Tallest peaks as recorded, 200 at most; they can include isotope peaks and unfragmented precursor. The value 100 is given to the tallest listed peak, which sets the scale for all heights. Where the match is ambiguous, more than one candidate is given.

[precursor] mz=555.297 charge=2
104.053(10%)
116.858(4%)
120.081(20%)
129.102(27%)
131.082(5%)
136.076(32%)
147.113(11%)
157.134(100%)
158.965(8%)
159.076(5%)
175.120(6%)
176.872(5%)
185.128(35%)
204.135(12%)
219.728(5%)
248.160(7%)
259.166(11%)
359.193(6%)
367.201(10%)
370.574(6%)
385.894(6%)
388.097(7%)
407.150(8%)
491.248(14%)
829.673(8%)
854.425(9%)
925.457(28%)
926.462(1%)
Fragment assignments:
147.113: y1
248.160: y2
491.248: y4
854.425: y7
925.457: y8
185.128: b2
129.102: y1-H2O
359.193: y3-H2O
157.134: a2
131.082: int AS-CO
159.076: int AS
136.076: immonium Y
926.462: y8 iso1
Assignment: AIASLYNETK
Reliability: very strong
PTMs: none | Elemental formula: C49H80N12O17 | Share of listed intensity explained: 69% | Backbone bonds with an ion: 5 of 9 | Measured neutral mass: 1108.579 Da | Order taken from the database: A1-I2, S4-Y6, N7-E8

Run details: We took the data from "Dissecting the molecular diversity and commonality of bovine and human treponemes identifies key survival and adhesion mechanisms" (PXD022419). Sample details: organism: Treponema pedis; material: cell pellet. For digestion, trypsin was used. Instrument: Q Exactive.